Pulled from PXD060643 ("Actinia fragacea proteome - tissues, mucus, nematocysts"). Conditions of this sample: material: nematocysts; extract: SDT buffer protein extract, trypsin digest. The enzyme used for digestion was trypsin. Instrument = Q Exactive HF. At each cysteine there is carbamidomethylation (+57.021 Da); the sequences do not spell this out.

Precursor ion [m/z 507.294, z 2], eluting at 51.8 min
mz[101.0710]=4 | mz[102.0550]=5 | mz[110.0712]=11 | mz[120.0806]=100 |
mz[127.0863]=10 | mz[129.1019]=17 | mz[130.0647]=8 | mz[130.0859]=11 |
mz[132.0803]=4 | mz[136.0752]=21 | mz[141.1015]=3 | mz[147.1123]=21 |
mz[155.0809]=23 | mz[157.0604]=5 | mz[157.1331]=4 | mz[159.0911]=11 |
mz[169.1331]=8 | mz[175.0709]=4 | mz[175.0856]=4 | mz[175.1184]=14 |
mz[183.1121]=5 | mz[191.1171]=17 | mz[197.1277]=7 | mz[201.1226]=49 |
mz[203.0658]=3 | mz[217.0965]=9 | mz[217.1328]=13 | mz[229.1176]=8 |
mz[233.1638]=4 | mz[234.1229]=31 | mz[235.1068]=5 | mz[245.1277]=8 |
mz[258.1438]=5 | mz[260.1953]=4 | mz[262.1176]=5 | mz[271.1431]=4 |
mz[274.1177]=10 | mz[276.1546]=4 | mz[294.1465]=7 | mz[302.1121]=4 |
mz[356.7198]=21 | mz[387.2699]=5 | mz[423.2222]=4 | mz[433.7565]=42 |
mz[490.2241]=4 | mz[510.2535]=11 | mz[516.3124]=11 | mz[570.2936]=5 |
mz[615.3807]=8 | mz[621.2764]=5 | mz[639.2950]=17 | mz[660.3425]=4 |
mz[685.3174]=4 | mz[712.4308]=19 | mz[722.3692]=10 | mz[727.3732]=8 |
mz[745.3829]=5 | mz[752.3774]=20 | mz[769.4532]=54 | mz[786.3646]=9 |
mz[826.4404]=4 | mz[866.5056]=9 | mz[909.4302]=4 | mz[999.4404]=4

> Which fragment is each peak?
175.1184 (y1 +R), 387.2699 (y3 +LV), 516.3124 (y4 +E), 615.3807 (y5 +V), 712.4308 (y6 +P), 356.7198 (y6(2+)), 769.4532 (y7 +G), 866.5056 (y8 +P), 433.7565 (y8(2+)), 245.1277 (b2 +FP), 217.1328 (a2), 102.0550 (immonium E), 120.0806 (immonium F)

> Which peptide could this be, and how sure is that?
FPGPVELVR, very strong, 99%

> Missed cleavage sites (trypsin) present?
Zero.

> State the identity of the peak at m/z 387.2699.
The peak at m/z 387.2699 is assigned to y3, which represents the last 3 residues (LVR), charge 1+.

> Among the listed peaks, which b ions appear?
b2.